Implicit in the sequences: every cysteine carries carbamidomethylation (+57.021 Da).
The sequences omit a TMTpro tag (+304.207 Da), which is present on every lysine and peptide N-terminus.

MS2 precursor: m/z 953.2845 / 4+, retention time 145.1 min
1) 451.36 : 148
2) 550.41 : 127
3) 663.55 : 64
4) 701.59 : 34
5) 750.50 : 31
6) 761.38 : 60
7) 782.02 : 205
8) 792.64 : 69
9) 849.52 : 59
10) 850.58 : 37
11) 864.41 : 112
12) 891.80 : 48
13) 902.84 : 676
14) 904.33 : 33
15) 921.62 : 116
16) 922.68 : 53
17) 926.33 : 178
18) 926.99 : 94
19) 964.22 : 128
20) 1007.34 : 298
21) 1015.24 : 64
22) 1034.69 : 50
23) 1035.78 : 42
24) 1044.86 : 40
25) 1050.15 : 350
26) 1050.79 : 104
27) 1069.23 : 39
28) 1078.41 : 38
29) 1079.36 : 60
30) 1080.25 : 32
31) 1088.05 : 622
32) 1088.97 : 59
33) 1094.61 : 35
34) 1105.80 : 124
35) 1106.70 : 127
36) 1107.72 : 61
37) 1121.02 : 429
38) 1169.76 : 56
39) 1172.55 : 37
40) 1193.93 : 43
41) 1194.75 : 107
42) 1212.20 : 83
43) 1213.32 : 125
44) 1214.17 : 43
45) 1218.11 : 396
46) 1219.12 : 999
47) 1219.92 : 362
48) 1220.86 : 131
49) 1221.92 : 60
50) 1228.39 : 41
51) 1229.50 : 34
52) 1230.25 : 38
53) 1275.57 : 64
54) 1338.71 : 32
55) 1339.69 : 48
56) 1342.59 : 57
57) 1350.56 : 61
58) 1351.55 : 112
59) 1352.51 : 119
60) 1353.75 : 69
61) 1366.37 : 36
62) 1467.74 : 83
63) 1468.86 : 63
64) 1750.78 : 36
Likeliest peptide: GMGEAVQEFVDKEEKDAIEELVK - very strong
Mods: only the fixed ones
Molecular formula: C144[13C]28H281N31[15N]8O53S
Monoisotopic mass: 3809.0915 Da
Precursor mass error: +4.6 ppm
From protein: Double-strand break repair protein MRE11 (MRE11, P49959)
Location: 453-475
Precursor neutral mass: 3809.109 Da
Order not fixed by the main ion series: G1-E4, Q7-E8, F9-D11, K12-E13, E14-K15, L21-V22
Peak identities:
451.36: y1
550.41: y2 or b3
663.55: y3
750.50: b5
782.02: y12³⁺
792.64: y4
849.52: b6
850.58: b6 isotope
864.41: b15³⁺
891.80: y10²⁺
902.84: b16³⁺
921.62: y5
922.68: y5 isotope
926.33: b17³⁺
964.22: b18³⁺
1007.34: b19³⁺
1034.69: y6
1044.86: y19³⁺
1050.15: b20³⁺
1088.05: y20³⁺ or b21³⁺
1105.80: y7
1106.70: b8
1107.72: b8 isotope
1121.02: b22³⁺
1172.55: y12²⁺
1352.51: b10 or y15²⁺
1467.74: b11
1468.86: b11 isotope

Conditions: Source organism: Homo sapiens. Recorded for this sample: strain: HEK293A; material: cells; extract: streptavidin pulldown of biotinylated proteins; multiplexed conditions: Galphaq(Q209L)-TurboID, Galphaq(wild type)-TurboID, TurboID-CaaX control. Digested with trypsin. Instrument: Orbitrap Fusion; fragmentation: CID. Expect fragment mass errors of up to 0.5 m/z.